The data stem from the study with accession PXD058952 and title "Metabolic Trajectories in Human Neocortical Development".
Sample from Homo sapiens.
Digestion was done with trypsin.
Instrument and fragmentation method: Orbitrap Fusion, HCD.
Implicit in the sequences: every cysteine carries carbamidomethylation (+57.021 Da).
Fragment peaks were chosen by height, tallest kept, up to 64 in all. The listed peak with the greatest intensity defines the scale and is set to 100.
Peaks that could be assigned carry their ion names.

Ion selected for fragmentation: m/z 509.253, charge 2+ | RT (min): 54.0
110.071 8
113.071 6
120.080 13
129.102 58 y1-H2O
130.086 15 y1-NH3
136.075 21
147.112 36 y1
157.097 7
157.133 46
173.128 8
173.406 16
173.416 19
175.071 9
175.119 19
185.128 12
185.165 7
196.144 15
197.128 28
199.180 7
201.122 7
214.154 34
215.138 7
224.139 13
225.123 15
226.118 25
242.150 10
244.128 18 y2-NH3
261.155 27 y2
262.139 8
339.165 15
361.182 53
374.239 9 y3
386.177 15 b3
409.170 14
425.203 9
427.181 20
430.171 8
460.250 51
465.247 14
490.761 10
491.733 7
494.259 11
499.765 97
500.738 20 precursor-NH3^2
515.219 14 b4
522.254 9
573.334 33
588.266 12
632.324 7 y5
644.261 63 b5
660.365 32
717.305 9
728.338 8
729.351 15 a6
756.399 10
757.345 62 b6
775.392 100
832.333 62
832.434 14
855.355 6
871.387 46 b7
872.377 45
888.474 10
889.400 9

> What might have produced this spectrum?
RNDEELNK
How sure: very high, 98%

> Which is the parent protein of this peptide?
Histone H2A type 1-A (H2AC1, Q96QV6), residues 89 to 96 (other genes whose proteins hold it: 12).

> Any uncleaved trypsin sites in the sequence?
After R1; 1 in total.

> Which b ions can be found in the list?
b3, b4, b5, b6 and b7.